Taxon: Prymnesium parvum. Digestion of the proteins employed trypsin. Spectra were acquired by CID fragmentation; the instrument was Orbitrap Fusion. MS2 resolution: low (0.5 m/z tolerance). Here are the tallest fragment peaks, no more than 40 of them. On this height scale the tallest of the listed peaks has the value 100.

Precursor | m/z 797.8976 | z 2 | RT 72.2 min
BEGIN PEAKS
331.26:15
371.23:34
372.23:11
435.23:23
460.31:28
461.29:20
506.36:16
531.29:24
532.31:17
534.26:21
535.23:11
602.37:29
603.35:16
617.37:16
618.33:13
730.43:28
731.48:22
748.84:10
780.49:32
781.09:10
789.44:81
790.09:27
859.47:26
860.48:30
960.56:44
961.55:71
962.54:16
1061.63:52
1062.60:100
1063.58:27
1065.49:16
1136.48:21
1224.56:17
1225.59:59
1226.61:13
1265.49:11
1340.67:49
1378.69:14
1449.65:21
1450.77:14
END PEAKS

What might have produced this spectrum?
1. VGVDYTTEQAAELAK [99%]

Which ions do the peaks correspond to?
y_3+ 331.26 | b_4+ 371.23 | b_4+ M+1 372.23 | y_4+ 460.31 | a_5+ 506.36 | y_5+ 531.29 | b_5+ 534.26 | y_6+ 602.37 | b_6-H2O+ 617.37 | y_7+ 730.43 | y_14++ 748.84 | y_8+ 859.47 | y_9+ 960.56 | y_10+ 1061.63 | y_11+ 1224.56